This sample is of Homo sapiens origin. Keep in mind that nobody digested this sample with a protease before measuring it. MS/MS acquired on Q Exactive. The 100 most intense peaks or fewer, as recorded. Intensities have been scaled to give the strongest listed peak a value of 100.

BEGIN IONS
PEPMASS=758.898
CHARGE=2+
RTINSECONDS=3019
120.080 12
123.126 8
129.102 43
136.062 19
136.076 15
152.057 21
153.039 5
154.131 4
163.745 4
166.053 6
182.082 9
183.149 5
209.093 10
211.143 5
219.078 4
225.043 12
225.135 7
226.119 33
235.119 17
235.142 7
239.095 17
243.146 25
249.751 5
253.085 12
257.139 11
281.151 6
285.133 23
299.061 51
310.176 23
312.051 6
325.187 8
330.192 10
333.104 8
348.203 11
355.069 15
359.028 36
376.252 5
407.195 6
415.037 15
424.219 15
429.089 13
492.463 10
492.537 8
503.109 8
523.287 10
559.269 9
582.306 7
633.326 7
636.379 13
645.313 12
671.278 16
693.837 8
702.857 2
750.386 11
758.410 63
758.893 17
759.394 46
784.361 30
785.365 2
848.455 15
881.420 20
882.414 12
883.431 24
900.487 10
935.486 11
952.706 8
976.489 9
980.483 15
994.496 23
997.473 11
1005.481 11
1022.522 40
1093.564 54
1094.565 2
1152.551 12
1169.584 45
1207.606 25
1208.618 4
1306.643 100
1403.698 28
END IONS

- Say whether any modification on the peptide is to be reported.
  No, nothing to report.

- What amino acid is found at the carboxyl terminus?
  Tyrosine, symbol Y.

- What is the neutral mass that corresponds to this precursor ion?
  (m/z − 1.00728) × 2 = 1515.781 Da.

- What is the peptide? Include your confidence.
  {"LPHFSSPDLVNKY": "99%"}

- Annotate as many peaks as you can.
  182.082 (y1 +Y) | 310.176 (y2 +K) | 424.219 (y3 +N) | 523.287 (y4 +V) | 636.379 (y5 +L) | 848.455 (y7 +PD) | 935.486 (y8 +S) | 1022.522 (y9 +S) | 1169.584 (y10 +F) | 1306.643 (y11 +H) | 1403.698 (y12 +P) | 211.143 (b2 +LP) | 348.203 (b3 +H) | 582.306 (b5 +FS) | 881.420 (b8 +SPD) | 994.496 (b9 +L) | 1093.564 (b10 +V) | 1207.606 (b11 +N) | 407.195 (y3-NH3) | 1005.481 (y9-NH3) | 1152.551 (y10-NH3) | 645.313 (y11-NH3++) | 693.837 (y12-NH3++) | 330.192 (b3-H2O) | 976.489 (b9-H2O) | 183.149 (a2) | 750.386 (precursor-NH3++) | 758.893 (precursor++) | 235.119 (int(PH)) | 243.146 (int(NK)) | 257.139 (int(HF-CO)) | 285.133 (int(HF)) | 120.080 (immonium F) | 136.076 (immonium Y) | 1094.565 (b10 M+1) | 1208.618 (b11 M+1)

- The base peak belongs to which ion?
  The identity of the m/z 1306.643 peak is y11: the last 11 residues (HFSSPDLVNKY), charge 1+.

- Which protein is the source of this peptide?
  Spatacsin (SPG11, Q96JI7), residues 1179 to 1191.

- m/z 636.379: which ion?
  The ion y5 gives the peak at m/z 636.379; it corresponds to the last 5 residues (LVNKY), charge 1+.